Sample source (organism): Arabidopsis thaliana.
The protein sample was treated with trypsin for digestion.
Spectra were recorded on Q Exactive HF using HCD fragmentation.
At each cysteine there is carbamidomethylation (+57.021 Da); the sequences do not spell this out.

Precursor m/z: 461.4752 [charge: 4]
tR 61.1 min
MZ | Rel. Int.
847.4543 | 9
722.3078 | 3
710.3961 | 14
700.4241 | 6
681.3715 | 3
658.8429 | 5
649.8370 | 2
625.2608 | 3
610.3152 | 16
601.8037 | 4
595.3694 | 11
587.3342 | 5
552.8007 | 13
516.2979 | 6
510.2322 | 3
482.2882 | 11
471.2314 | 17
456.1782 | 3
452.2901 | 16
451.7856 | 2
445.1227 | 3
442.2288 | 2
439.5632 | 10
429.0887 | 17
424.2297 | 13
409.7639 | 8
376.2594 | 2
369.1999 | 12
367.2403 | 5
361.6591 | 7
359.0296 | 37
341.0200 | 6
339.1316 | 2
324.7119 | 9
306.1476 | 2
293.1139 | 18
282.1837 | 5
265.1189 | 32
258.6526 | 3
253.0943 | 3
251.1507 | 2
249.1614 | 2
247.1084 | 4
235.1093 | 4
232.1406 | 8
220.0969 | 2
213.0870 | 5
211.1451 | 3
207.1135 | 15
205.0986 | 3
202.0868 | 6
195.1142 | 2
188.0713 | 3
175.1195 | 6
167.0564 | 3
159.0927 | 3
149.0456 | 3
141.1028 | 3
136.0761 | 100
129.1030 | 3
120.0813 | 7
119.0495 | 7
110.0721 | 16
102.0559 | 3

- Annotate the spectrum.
    102.0559 Imm-E
  110.0721 Imm-H
  120.0813 Imm-F
  136.0761 Imm-Y
  175.1195 y1
  232.1406 y2
  251.1507 internal-LH
  253.0943 internal-HD
  265.1189 a2
  293.1139 b2
  369.1999 y3
  424.2297 y7²⁺
  482.2882 y4
  552.8007 y10²⁺
  595.3694 y5
  625.2608 b5
  710.3961 y6
  847.4543 y7

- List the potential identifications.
  YEFANNGSLHDILHGR
Reliability: 0.99

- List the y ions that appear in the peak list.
  y1, y2, y3, y4, y5, y6, y7 and y10.

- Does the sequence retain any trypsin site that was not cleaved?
  Zero.